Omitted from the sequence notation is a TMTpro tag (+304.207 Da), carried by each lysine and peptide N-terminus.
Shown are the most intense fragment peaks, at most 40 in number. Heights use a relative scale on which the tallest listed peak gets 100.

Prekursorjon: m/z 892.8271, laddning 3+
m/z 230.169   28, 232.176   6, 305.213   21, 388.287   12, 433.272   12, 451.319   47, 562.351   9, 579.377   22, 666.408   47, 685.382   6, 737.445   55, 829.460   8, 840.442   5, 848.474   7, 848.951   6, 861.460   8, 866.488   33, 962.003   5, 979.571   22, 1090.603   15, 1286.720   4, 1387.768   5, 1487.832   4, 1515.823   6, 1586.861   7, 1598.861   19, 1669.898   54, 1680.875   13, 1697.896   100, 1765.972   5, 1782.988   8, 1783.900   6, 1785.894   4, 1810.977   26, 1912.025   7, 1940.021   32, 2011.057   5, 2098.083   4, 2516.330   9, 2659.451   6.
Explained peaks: 451.32 is y1+ +K; 579.38 is y2+ +Q; 666.41 is y3+ +S; 737.45 is y4+ +A; 866.49 is y5+ +E; 979.57 is y6+ +L; 1090.60 is y7+ +E[Dehydrated]; 433.27 is b1+ +Q; 1286.72 is b5+; 1387.77 is b6+ +T; 1515.82 is b7+ +Q; 1586.86 is b8+ +A; 1697.90 is b9+ +E[Dehydrated]; 1810.98 is b10+ +L; 1940.02 is b11+ +E; 2011.06 is b12+ +A; 2098.08 is b13+ +S; 562.35 is y2-NH3+; 848.47 is y5-H2O+; 685.38 is b6-H2O++; 1680.88 is b9-NH3+; 840.44 is b9-H2O++; 962.00 is b11-NH3++; 1487.83 is a7+; 1669.90 is a9+; 1782.99 is a10+; 1912.03 is a11+; 305.21 is intact tag
Plausible peptides:
1. QKYEETQAE[Dehydrated]LEASQK, 90%
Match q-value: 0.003
From protein: Myosin-4 (Myh4, Q5SX39)
Species: Mus musculus
Observed mass: 2675.459 Da

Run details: The origin of the sample is Mus musculus. Sample conditions: strain: C57BL/6J; genotype: wild type; mixed in run: ages 6, 15, 24 and 30 months. Proteins were proteolysed with trypsin. What were the spectra measured on? Orbitrap Fusion Lumos.